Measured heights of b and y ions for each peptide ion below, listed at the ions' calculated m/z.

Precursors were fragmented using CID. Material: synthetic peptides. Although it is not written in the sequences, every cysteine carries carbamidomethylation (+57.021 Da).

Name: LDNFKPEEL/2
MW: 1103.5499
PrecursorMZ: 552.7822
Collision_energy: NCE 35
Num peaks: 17
229.118 19 b2
261.145 4 y2
343.161 8 b3
358.192 2 b6^2+
390.187 2 y3
422.714 3 b7^2+
438.727 16 y7^2+
487.240 100 y4
490.230 28 b4
496.240 10 y8^2+
615.335 34 y5
618.325 16 b5
762.403 18 y6
844.420 17 b7
876.446 48 y7
973.463 35 b8
991.473 9 y8

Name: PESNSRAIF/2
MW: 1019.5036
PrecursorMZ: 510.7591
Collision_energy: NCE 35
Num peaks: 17
166.086 10 y1
227.103 27 b2
279.170 4 y2
314.135 7 b3
336.159 7 b6^2+
354.195 3 y6^2+
371.678 37 b7^2+
397.711 1 y7^2+
428.178 100 b4
506.309 2 y4
593.341 7 y5
671.311 5 b6
707.383 12 y6
742.348 16 b7
794.416 72 y7
855.432 19 b8
923.458 12 y8

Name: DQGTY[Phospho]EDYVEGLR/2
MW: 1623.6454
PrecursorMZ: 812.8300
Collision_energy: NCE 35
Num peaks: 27
244.093 9 b2
288.203 7 y2
301.114 10 b3
345.224 45 y3
368.703 3 y6^2+
402.162 13 b4
426.217 6 y7^2+
474.267 77 y4
573.336 63 y5
612.253 10 y9^2+
645.192 6 b5
662.776 16 y10^2+
691.287 91 y11^2+
736.399 46 y6
755.317 45 y12^2+
774.234 24 b6
851.426 40 y7
889.261 25 b7
980.468 57 y8
1052.324 27 b8
1151.393 22 b9
1223.498 57 y9
1280.435 23 b10
1324.546 17 y10
1337.457 6 b11
1381.567 100 y11
1450.541 21 b12

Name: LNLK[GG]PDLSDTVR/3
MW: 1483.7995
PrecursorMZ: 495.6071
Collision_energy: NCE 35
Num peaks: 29
175.119 3 y1
228.134 24 b2
245.635 2 y4^2+
274.187 2 y2
289.151 7 y5^2+
292.182 7 b4^2+
340.708 4 b5^2+
341.218 16 b3
345.693 9 y6^2+
375.235 14 y3
398.222 7 b6^2+
403.206 4 y7^2+
451.733 100 y8^2+
454.764 25 b7^2+
490.262 19 y4
555.793 6 b9^2+
572.801 33 y9^2+
577.294 37 y5
583.356 43 b4
606.317 4 b10^2+
629.344 52 y10^2+
655.851 3 b11^2+
680.409 2 b5
686.365 17 y11^2+
690.378 6 y6
795.436 6 b6
805.405 3 y7
902.458 9 y8
908.520 4 b7